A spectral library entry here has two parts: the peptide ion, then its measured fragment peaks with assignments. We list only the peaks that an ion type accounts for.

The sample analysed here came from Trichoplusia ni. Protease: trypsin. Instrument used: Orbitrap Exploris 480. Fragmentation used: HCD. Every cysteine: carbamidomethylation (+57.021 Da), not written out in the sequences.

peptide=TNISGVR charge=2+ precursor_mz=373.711
158.094, 4 [y1-NH3]
175.120, 18 [y1]
188.104, 6 [a2]
198.089, 3 [b2-H2O]
199.073, 8 [b2-NH3]
216.099, 43 [b2]
244.130, 2 [int. SGV]
257.163, 3 [y2-NH3]
274.191, 2 [y2]
312.158, 2 [b3-NH3]
314.185, 2 [y3-NH3]
329.184, 1 [b3]
331.210, 9 [y3]
357.215, 1 [int. ISGV]
400.233, 3 [y4-H2O]
401.218, 5 [y4-NH3]
418.244, 49 [y4]
513.320, 5 [y5-H2O]
531.329, 100 [y5]
P(correct): 99%

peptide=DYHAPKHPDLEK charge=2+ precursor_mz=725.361
129.103, 12 [y1-H2O]
130.087, 8 [y1-NH3]
147.114, 17 [y1]
181.110, 10 [int. HA-CO]
209.105, 30 [int. HA]
213.089, 5 [int. PD]
226.157, 10 [int. PK]
251.105, 9 [a2]
258.147, 7 [y2-H2O]
276.157, 10 [y2]
279.099, 3 [b2]
297.194, 5 [int. APK]
301.132, 10 [int. YH]
326.174, 5 [int. PDL]
363.217, 5 [int. PKH]
372.170, 9 [int. YHA]
389.241, 15 [y3]
398.148, 24 [b3-H2O]
416.159, 100 [b3]
455.217, 8 [int. PDLE]
459.203, 8 [a4]
469.187, 3 [b4-H2O]
487.197, 43 [b4]
504.270, 6 [y4]
517.790, 5 [y9 2+]
531.250, 6 [b9 2+]
575.299, 7 [int. PKHPD]
583.313, 5 [y5-H2O]
586.319, 25 [y10 2+]
587.791, 9 [b10 2+]
601.324, 62 [y5]
652.311, 12 [b11 2+]
667.853, 10 [y11 2+]
688.384, 8 [int. PKHPDL]
716.364, 10 [precursor-H2O 2+]
720.373, 10 [y6-H2O]
738.383, 21 [y6]
831.397, 27 [b7-H2O]
866.481, 4 [y7]
945.523, 8 [y8-H2O]
963.532, 100 [y8]
1016.559, 5 [y9-H2O]
1034.569, 46 [y9]
1061.489, 7 [b9]
1174.576, 4 [b10]
P(correct): 99%

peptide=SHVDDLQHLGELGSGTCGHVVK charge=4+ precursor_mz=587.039
129.103, 29 [y1-H2O]
130.087, 23 [y1-NH3]
133.044, 15 [immonium C(cam)]
147.114, 32 [y1]
171.114, 5 [int. LG]
187.073, 6 [int. GE]
197.105, 15 [a2]
225.100, 100 [b2]
246.184, 14 [y2]
251.152, 7 [int. HL]
294.157, 8 [int. GHV]
300.158, 6 [int. LGE]
324.168, 27 [b3]
345.253, 6 [y3]
350.187, 8 [y6 2+]
355.121, 8 [int. CGH]
400.712, 9 [y7 2+]
429.222, 8 [y8 2+]
454.191, 7 [int. CGHV]
463.733, 6 [y9-H2O 2+]
466.718, 27 [b8 2+]
492.244, 5 [y10-H2O 2+]
539.334, 25 [y5]
551.774, 10 [b10 2+]
554.226, 11 [b5]
557.793, 6 [y11 2+]
582.790, 5 [precursor-NH3 4+]
616.292, 49 [b11 2+]
667.309, 8 [b6]
672.837, 14 [b12 2+]
692.339, 6 [b13-H2O 2+]
699.363, 31 [y6]
701.351, 10 [b13 2+]
701.849, 14 [b13 2+ 13C]
735.861, 8 [b14-H2O 2+]
795.367, 27 [b7]
800.414, 14 [y7]
857.436, 23 [y8]
944.467, 8 [y9]
983.475, 8 [y10-H2O]
1001.486, 17 [y10]
1011.495, 6 [y19 2+]
P(correct): 99%